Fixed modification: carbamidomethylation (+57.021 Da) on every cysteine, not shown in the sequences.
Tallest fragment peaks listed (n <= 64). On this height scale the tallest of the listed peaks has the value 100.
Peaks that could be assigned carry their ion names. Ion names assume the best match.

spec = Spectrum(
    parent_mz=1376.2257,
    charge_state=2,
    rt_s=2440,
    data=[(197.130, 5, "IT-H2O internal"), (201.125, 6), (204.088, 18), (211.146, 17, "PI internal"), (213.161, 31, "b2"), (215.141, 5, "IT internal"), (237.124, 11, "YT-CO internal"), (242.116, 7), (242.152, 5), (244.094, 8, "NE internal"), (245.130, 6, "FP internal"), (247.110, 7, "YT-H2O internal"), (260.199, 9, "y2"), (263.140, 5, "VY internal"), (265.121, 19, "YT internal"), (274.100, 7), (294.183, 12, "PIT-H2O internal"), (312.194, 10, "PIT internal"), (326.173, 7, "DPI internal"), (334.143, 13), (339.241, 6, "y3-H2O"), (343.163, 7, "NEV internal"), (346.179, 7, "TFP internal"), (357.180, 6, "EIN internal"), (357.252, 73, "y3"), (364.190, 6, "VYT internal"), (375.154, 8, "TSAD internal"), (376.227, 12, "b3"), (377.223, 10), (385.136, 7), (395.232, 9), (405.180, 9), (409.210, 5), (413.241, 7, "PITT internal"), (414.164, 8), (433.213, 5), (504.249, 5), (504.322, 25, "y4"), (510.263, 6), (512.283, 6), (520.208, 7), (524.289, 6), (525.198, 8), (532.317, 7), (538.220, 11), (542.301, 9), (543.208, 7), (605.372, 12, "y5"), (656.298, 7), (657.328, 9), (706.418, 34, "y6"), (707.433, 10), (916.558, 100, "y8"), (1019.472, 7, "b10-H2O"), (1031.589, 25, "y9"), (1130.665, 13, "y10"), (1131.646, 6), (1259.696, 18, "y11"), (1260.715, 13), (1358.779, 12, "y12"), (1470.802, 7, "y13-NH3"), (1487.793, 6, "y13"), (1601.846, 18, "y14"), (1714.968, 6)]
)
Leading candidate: IVYTSADGTEINEVEVDPITTFPLK (very high, 99%)
Mods: none; Chemical formula: C124H195N27O43; Error: +16.9 ppm

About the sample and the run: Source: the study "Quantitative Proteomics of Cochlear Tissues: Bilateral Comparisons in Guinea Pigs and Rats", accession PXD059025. Organisms in this study: Rattus norvegicus and Cavia porcellus. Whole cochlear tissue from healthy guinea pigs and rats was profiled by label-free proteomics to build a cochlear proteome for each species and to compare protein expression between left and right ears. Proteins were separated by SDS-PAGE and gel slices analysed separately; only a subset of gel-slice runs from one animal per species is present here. Proteolytic enzyme: trypsin. The peptide ions were fragmented by HCD; the mass spectrometer was Q Exactive.